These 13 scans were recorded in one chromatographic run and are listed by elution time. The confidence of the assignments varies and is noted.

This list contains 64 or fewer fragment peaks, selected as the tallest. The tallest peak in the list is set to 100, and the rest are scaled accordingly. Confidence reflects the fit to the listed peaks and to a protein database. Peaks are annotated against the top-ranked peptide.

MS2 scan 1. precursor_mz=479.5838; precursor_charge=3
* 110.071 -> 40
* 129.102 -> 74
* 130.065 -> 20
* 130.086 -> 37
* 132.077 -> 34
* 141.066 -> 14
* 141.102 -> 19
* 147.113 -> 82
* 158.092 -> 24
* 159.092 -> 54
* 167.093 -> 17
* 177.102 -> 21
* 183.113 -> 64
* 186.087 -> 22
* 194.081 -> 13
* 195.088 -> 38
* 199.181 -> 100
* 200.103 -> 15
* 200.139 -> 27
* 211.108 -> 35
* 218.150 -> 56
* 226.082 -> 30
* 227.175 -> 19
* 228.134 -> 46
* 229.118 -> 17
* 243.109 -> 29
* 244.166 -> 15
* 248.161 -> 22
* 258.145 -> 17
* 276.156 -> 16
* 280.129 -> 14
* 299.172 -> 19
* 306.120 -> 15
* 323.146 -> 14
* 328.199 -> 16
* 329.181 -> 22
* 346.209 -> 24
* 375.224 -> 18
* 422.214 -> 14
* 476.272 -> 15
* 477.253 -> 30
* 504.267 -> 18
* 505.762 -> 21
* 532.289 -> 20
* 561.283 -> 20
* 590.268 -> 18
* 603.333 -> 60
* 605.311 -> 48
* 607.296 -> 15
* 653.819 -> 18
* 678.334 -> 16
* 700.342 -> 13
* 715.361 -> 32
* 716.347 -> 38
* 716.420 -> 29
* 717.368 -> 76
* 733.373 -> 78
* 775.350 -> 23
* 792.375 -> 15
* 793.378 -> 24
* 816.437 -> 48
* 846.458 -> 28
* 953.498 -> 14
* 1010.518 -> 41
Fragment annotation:
147.11,y1
733.37,y7
129.10,y1-H2O
159.09,imm. W
716.35,y7-NH3
130.09,y1-NH3
715.36,y7-H2O
477.25,y4
846.46,b7
258.15,b2
Possible identities:
1. EKFWIAANSWGK: 90%
Modified residues: none; Chemical formula: C69H97N17O17; Theoretical neutral mass: 1435.7248 Da; Observed mass: 1435.730 Da

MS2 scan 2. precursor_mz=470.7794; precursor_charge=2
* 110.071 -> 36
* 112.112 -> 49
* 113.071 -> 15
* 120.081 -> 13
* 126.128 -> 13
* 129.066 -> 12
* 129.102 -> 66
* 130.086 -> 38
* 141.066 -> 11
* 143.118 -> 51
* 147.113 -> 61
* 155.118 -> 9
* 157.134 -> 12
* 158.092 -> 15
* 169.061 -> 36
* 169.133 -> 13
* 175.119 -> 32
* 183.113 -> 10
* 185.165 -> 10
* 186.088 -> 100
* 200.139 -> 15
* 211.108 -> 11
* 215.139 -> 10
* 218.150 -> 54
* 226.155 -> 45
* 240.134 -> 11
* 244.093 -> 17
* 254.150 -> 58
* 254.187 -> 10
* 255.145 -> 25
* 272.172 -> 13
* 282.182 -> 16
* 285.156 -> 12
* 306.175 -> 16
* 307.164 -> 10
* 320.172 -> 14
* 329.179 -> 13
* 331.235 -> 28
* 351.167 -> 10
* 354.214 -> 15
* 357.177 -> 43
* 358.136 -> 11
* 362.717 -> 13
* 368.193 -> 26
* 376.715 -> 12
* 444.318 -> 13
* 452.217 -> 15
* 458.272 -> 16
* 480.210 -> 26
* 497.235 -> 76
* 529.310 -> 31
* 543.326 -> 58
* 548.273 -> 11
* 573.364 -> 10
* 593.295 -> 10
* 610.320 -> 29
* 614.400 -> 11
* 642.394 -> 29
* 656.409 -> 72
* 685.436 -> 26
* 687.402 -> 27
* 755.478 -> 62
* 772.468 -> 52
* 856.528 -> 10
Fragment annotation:
186.09,b2
656.41,y6
755.48,y7
543.33,y5
169.06,b2-NH3
175.12,y1
255.15,y2-NH3
282.18,int ALP
158.09,a2
272.17,y2
285.16,b3
Possible identities:
1. GQVLSALPR: 70%
Observed mass: 939.544 Da

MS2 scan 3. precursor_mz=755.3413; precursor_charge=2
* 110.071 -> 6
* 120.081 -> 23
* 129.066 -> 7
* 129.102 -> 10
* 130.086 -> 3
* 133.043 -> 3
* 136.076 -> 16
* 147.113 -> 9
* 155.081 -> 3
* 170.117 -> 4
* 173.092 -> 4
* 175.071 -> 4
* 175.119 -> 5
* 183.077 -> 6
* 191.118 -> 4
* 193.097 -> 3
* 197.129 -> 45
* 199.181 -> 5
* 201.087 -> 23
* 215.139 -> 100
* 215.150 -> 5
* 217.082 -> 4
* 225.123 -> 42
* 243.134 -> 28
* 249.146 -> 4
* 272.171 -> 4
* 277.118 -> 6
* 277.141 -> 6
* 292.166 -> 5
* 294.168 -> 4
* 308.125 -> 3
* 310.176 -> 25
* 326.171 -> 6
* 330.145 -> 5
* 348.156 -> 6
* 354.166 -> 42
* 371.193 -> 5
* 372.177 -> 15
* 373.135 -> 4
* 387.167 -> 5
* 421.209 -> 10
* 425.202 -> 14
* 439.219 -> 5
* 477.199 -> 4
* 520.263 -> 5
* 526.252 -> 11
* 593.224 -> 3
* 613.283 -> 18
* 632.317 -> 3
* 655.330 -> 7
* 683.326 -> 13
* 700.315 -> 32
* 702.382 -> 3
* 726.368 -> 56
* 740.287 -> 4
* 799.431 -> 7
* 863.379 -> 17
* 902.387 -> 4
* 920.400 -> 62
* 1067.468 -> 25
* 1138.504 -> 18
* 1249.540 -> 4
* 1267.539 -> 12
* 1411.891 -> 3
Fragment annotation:
215.14,a2
920.40,y8
354.17,b3-H2O
225.12,b2-H2O
700.32,y6
243.13,b2
1067.47,y9
310.18,y2
201.09,int EA
120.08,imm. F
1138.50,y10
613.28,y5
863.38,y7
136.08,imm. Y
372.18,b3
425.20,b4-H2O
1267.54,y11
526.25,y4
421.21,y3-H2O
129.10,y1-H2O
147.11,y1
348.16,int EAF
183.08,int EA-H2O
439.22,y3
292.17,y2-H2O
330.15,int EAF-H2O
173.09,int EA-CO
902.39,y8-H2O
217.08,int SE
1249.54,y11-H2O
175.07,int SS
308.13,int GYS
130.09,y1-NH3
Possible identities:
1. EIEAFGYSSSEYK: 99%
Modified residues: none; Chemical formula: C68H96N14O25; Theoretical neutral mass: 1508.6671 Da; Observed mass: 1508.668 Da

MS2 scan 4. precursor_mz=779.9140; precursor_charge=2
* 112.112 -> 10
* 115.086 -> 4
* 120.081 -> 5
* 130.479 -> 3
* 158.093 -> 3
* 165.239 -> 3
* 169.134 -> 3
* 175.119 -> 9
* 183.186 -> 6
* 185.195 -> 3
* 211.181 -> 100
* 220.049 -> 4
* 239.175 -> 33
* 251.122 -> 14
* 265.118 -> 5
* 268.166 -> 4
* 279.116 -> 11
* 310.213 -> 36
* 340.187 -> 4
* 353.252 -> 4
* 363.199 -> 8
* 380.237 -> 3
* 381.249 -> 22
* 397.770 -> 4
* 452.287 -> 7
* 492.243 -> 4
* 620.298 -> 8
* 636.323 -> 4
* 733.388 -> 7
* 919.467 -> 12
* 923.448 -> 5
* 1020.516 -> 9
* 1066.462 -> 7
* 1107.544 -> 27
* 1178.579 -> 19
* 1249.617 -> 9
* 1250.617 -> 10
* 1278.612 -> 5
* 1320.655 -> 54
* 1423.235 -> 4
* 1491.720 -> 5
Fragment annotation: no assignments
Possible identities: no confident match
Observed mass: 1557.813 Da

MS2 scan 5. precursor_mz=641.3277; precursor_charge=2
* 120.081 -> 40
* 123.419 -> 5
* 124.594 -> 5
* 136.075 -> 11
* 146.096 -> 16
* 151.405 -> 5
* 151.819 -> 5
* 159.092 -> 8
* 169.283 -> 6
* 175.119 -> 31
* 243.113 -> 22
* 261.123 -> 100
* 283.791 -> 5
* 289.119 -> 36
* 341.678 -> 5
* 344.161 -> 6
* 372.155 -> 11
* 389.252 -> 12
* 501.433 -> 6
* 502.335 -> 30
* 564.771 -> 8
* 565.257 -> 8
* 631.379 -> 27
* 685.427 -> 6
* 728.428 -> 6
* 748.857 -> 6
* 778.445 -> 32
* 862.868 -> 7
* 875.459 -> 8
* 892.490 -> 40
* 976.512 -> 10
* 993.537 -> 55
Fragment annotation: no assignments
Possible identities: no confident match
Observed mass: 1280.641 Da

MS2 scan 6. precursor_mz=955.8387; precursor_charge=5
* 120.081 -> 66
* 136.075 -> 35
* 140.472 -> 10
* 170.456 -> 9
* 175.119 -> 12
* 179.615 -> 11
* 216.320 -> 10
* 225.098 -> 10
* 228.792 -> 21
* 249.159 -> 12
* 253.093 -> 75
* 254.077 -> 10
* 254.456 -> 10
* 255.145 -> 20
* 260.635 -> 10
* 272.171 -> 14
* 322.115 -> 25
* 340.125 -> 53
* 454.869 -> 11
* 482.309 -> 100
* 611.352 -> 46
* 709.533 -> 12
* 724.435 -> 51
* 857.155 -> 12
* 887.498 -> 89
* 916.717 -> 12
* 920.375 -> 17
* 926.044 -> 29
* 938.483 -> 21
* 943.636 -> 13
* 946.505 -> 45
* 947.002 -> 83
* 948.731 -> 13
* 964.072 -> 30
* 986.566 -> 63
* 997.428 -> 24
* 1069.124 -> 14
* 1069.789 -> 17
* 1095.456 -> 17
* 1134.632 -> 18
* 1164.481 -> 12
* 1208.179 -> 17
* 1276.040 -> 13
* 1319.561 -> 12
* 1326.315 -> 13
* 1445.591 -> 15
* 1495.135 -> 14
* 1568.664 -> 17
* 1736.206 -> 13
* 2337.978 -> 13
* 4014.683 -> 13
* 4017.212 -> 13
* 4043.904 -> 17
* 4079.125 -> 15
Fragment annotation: no assignments
Possible identities: not identified
Observed mass: 4774.157 Da

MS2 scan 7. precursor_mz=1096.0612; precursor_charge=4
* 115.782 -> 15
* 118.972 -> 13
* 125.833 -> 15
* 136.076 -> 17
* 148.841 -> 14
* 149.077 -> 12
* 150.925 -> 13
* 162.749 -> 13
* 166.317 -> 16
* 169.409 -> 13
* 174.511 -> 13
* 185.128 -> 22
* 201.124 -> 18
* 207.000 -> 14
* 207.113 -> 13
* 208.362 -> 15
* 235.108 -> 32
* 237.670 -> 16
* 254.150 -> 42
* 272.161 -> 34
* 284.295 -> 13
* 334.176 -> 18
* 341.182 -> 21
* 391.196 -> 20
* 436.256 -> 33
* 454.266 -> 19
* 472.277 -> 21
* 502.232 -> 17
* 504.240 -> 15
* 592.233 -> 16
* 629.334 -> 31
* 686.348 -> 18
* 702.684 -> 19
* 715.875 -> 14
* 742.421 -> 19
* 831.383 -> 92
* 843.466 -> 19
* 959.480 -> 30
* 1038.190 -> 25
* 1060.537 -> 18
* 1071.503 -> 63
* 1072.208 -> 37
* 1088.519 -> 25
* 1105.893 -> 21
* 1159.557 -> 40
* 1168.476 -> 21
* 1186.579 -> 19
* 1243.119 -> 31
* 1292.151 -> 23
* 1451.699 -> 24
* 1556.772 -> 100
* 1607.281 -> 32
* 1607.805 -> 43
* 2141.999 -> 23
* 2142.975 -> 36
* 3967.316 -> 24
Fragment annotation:
1556.77,y28 2+
831.38,y7
1071.50,y19 2+
254.15,b3-H2O
1159.56,y10
272.16,b3
235.11,int SF
629.33,int PLTSMV
959.48,y8
1088.52,y9
1038.19,y28 3+
1451.70,y26 2+
2142.00,y19
1292.15,y23 2+
185.13,b2
472.28,b5
391.20,y3
454.27,b5-H2O
334.18,int SFV
201.12,int LS
136.08,imm. Y
207.11,int SF-CO
Possible identities:
1. ALSLSLSYSFVTPLTSMVITKPEGQEQSQVAEKPVEDESR: 90%
Modified residues: none; Chemical formula: C191H310N48O67S; Theoretical neutral mass: 4380.2047 Da; Observed mass: 4380.216 Da

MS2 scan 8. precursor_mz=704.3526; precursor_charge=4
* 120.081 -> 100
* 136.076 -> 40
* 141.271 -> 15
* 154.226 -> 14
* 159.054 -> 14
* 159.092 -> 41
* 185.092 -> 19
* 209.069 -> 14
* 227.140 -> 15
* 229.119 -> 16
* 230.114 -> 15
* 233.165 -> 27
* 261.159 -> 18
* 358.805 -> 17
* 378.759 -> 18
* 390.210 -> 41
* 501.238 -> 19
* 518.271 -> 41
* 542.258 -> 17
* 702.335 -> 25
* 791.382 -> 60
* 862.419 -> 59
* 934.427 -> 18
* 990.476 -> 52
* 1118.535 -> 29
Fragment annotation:
120.08,imm. F
791.38,y7
862.42,y8
990.48,y9
159.09,imm. W
518.27,y5
390.21,y4
136.08,imm. Y
1118.54,y10
233.17,int FL-CO
702.34,y13 2+
501.24,y5-NH3
185.09,int SP
261.16,int FL
934.43,b8-NH3
542.26,int PSTQQ
229.12,b2
230.11,int TQ
Possible identities:
1. IDFLNNYALFLSPSTQQASWQASGR: 90%
Modified residues: none; Chemical formula: C127H188N34O39; Theoretical neutral mass: 2813.3773 Da; Observed mass: 2813.381 Da

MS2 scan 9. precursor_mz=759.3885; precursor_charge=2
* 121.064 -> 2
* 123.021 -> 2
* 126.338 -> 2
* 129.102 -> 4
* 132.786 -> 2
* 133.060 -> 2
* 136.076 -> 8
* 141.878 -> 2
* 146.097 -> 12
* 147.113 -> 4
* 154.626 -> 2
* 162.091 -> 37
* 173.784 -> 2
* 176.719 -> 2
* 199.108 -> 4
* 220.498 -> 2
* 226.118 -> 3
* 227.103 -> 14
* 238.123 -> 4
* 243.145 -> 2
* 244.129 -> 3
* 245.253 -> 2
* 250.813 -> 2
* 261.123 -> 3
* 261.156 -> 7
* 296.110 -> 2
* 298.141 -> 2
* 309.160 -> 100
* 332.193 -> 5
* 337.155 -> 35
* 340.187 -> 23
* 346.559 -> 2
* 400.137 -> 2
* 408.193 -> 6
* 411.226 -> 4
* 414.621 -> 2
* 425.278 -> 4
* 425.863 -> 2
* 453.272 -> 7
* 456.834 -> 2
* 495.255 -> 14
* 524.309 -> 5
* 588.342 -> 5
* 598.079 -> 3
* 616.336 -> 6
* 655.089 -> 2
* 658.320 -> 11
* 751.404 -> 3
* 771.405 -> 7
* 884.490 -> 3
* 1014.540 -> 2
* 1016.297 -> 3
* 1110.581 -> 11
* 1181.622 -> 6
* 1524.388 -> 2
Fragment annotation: no assignments
Possible identities: no reliable match
Observed mass: 1516.762 Da

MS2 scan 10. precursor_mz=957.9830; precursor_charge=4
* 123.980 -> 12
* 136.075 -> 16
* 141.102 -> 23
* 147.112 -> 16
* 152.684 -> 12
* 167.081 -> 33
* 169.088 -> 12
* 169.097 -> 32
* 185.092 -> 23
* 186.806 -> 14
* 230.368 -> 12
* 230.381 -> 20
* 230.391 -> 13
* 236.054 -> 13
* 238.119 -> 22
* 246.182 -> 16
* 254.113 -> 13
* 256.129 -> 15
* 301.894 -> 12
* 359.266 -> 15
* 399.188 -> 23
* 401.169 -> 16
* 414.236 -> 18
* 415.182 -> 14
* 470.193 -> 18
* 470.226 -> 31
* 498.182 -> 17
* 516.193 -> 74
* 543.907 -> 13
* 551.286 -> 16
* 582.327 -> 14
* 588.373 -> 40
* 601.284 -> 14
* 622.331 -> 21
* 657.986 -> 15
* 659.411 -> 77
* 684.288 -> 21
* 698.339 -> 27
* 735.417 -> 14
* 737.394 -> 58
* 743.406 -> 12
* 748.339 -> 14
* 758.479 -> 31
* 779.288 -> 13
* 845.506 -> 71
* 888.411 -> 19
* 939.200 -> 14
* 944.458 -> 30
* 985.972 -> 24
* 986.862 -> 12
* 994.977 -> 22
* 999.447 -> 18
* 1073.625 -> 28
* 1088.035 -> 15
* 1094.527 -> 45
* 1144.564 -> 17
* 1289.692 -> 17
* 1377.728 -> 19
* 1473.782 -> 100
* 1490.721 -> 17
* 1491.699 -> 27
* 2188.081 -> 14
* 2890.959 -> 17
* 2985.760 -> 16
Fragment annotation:
1473.78,y14
659.41,y6
516.19,int PSSED
845.51,y8
737.39,y14 2+
1094.53,b20 2+
588.37,y5
167.08,int PS-H2O
169.10,b2
470.23,b5
758.48,y7
944.46,b17 2+
1073.63,y10
698.34,b7
985.97,b18-H2O 2+
399.19,int PSVD
141.10,a2
185.09,int PS
994.98,b18 2+
238.12,b3-H2O
999.45,b10-H2O
414.24,int LTAQ
1289.69,y12
147.11,y1
401.17,int PSSE
246.18,y2
136.08,imm. Y
551.29,b6-H2O
359.27,y3
256.13,b3
Possible identities:
1. APSVDVEMTSYC[+57.0215]LLAHLTAQPAPSSEDLSVATQIVK: 90%
Modified residues: carbamidomethylation on C12; Chemical formula: C166H270N42O57S2; Theoretical neutral mass: 3827.8961 Da; Observed mass: 3827.903 Da

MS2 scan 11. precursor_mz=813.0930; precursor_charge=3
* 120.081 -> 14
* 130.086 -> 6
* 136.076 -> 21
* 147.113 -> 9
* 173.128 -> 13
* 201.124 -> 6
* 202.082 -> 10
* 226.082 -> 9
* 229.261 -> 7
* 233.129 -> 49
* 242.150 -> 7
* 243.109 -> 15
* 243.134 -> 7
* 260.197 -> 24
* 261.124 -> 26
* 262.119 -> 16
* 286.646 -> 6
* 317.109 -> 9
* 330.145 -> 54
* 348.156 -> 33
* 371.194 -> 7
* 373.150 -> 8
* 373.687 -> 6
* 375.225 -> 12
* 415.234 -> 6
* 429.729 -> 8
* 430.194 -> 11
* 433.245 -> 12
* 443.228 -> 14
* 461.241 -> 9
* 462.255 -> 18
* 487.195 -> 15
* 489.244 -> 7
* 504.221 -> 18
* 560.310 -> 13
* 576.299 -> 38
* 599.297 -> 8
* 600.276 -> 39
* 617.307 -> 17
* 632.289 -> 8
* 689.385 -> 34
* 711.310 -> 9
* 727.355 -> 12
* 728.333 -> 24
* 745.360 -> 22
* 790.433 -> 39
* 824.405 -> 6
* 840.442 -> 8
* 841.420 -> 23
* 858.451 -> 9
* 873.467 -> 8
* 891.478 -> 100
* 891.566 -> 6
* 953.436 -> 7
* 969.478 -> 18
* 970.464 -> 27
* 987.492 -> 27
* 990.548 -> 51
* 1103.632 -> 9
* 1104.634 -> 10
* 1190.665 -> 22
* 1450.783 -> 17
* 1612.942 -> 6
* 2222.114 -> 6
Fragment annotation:
891.48,y8
330.15,int PYS-H2O
990.55,y9
233.13,int PY-CO
790.43,y7
600.28,b5-NH3
576.30,y5
689.39,y6
348.16,int PYS
970.46,b8-NH3
987.49,b8
261.12,int PY
260.20,y2
728.33,b6-NH3
841.42,b7-NH3
745.36,b6
1190.67,y11
136.08,imm. Y
969.48,b8-H2O
462.26,y4
504.22,b4
617.31,b5
1450.78,y13
262.12,int NF
243.11,b2
487.20,b4-NH3
120.08,imm. F
173.13,int SL-CO
560.31,int PYSLV
727.36,b6-H2O
375.23,y3
430.19,int LNSD
1104.63,y10 M+1
202.08,int NS
1103.63,y10
147.11,y1
858.45,b7
317.11,int NSD
226.08,b2-NH3
461.24,int PYSL
840.44,b7-H2O
599.30,b5-H2O
873.47,y8-H2O
373.15,b3-NH3
243.13,int LE
371.19,int QLE
242.15,int LQ
489.24,int NFNL
130.09,y1-NH3
201.12,int SL
Possible identities:
1. QNFNLQLEPYSLVTTLNSDLK: 99%
Modified residues: none; Chemical formula: C109H173N27O36; Theoretical neutral mass: 2436.2537 Da; Observed mass: 2436.257 Da

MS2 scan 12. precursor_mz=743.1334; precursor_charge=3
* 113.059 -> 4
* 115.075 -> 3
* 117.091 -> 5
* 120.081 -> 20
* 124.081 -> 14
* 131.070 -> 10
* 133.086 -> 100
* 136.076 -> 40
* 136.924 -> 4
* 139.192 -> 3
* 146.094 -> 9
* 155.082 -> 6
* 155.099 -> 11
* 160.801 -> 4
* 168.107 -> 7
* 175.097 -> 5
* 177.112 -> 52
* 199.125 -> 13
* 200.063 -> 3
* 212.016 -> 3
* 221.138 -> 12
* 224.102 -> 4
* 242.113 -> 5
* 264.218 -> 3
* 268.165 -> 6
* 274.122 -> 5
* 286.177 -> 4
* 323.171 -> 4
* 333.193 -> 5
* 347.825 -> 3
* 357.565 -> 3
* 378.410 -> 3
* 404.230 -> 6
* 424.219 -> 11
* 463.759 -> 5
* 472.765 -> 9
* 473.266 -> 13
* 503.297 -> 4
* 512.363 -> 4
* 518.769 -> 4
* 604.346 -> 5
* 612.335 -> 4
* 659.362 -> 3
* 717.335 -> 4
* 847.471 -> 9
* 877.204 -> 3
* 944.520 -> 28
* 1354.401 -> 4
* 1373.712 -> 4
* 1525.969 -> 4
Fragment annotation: no assignments
Possible identities: no reliable match
Observed mass: 2226.378 Da
Some peaks fit a peptide that may have been co-isolated: ATLVC[+57.0215]LISDFYPGSVTVAWK, charge 3, m/z 743.05; its peaks: b3 286.18, y2 333.19, y3 404.23, y4 503.30, y5 604.35, y8 847.47, y9 944.52

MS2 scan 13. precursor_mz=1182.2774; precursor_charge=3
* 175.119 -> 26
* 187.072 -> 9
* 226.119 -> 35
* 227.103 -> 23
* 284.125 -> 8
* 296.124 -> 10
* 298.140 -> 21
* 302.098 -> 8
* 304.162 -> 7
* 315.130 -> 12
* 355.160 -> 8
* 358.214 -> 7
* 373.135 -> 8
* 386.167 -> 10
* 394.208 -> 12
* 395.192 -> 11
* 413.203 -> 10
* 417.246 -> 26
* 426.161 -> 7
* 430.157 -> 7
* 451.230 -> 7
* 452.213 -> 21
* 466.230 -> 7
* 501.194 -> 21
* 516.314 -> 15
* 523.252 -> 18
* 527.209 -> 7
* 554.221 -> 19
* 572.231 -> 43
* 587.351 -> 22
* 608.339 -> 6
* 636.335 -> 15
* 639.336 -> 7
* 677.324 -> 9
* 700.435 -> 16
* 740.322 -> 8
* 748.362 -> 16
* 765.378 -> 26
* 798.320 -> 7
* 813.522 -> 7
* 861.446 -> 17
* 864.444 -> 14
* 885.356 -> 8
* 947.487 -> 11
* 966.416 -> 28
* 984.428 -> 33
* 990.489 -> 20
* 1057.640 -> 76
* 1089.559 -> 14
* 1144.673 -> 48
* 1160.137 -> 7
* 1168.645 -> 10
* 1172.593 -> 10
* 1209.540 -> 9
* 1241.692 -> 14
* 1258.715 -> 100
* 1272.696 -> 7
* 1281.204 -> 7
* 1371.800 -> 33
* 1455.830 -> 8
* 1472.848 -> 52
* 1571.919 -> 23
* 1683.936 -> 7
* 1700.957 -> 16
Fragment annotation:
1258.72,y11
1057.64,y9
1472.85,y13
1144.67,y10
572.23,b6
226.12,int PQ
984.43,b10
1371.80,y12
966.42,b10-H2O
175.12,y1
417.25,y3
227.10,int PE
1571.92,y14
587.35,y5
298.14,int APE
452.21,int PAGPE
501.19,b5
554.22,b6-H2O
523.25,int PAGPEA
700.44,y6
1700.96,y15
516.31,y4
1241.69,y11-NH3
394.21,int PQPA
315.13,int GEQ
1168.65,y22 2+
413.20,int PESV
386.17,int GEQA
1209.54,b12
187.07,b2
885.36,b9
373.14,b4
1455.83,y13-NH3
302.10,int DGE
284.13,int GPE
355.16,int AGPE
358.21,int PFL
798.32,b8
1160.14,y22-NH3 2+
1281.20,y24 2+
1683.94,y15-NH3
813.52,y7
430.16,int DGEQ
1272.70,y24-NH3 2+
451.23,int PQPAG
304.16,y2
639.34,int PEALEV
Possible identities:
1. ADGEQAPESVPQPAGPEALEVTLNSPFLLAVLER: 99%
Modified residues: none; Chemical formula: C157H250N40O53; Theoretical neutral mass: 3543.8097 Da; Observed mass: 3543.810 Da

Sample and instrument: Digestion of the proteins employed trypsin. Instrument used: Q Exactive.